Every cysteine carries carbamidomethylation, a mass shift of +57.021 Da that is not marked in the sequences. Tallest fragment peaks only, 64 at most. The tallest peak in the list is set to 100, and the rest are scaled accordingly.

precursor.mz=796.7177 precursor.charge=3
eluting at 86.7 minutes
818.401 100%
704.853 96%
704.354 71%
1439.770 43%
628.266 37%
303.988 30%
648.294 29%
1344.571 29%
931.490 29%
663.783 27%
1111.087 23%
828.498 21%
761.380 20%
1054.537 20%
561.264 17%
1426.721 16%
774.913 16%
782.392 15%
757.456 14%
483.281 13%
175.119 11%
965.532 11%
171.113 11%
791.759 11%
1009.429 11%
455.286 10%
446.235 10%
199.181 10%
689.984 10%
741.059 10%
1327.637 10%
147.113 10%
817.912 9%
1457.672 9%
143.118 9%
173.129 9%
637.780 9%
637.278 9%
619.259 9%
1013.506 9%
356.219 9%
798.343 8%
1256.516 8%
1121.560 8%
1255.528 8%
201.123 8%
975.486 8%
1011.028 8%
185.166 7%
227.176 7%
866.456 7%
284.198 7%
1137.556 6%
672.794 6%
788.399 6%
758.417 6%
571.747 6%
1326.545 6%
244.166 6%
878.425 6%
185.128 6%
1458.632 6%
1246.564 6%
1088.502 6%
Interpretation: (ac)-AGSTTEHAPDYTAILGISDEAAR (prob. 90%)
Modifications: acetylation on the N-terminus | Formula: C101H158N28O39 | Matched intensity: 36% | Backbone bonds with an ion: 10 of 22 | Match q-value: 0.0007 | Protein: Cysteine--tRNA ligase, cytoplasmic (CARS1, A0AAF6DLF4) | Organism: Bos taurus | Precursor neutral mass: 2387.131 Da | Stretches of unproven order: A1-D10, Y11-T12, E20-A22
Explained peaks: y1+ (175.119); int. ILG (284.198); y4+ (446.235); y5+ (561.264); b12-H2O++ (628.266); b12++ (637.278); b12++ isotope (637.780); y6+ (648.294); b13-H2O++ (663.783); b13++ (672.794); y7+ (761.380); y8+ (818.401); y9+ (931.490); b10+ (1009.429); b12-H2O+ (1255.528); b13-H2O+ (1326.545); b13+ (1344.571); b14+ (1457.672)

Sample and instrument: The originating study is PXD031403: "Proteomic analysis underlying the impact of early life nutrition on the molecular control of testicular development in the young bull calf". The biological source of the sample is Bos taurus. The sample: material: testes parenchyma. The protein sample was treated with trypsin for digestion. Instrument: Q Exactive, HCD.